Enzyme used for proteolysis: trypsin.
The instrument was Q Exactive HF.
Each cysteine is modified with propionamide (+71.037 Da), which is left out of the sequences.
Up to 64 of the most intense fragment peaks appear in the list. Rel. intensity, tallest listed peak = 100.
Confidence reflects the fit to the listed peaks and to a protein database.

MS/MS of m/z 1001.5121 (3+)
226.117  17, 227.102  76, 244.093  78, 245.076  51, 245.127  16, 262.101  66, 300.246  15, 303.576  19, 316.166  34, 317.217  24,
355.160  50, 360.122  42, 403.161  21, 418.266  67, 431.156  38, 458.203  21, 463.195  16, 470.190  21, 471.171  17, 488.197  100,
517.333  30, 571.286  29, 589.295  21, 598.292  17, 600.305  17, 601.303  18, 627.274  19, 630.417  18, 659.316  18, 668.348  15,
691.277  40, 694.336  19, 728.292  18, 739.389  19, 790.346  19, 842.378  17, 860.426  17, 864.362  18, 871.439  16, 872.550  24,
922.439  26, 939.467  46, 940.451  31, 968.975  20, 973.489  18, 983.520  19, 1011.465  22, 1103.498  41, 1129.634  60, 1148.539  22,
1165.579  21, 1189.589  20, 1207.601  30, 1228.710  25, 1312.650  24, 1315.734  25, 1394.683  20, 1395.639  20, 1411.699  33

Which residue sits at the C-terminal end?
It is lysine (K).

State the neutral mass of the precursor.
(m/z − 1.00728) × 3 = 3001.514 Da.

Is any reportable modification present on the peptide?
Yes - oxidation on M15.

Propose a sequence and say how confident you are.
1. QFAAIHAEAPEFVEM(+15.99)SVEQEILVTGIK (0.99)

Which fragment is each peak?
317.217 (y3), 418.266 (y4), 517.333 (y5), 630.417 (y6), 872.550 (y8), 1129.634 (y10), 1228.710 (y11), 1315.734 (y12), 668.348 (b6), 739.389 (b7), 939.467 (b9), 1411.699 (b13), 922.439 (b9-NH3), 1148.539 (b11-NH3), 1394.683 (b13-NH3)

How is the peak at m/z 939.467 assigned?
m/z 939.467 = b9; the first 9 residues (QFAAIHAEA), charge 1+.

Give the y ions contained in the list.
y3, y4, y5, y6, y8, y10, y11 and y12.

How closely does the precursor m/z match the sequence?
The calculated m/z comes out at 1001.5108, for an error of +1.3 ppm.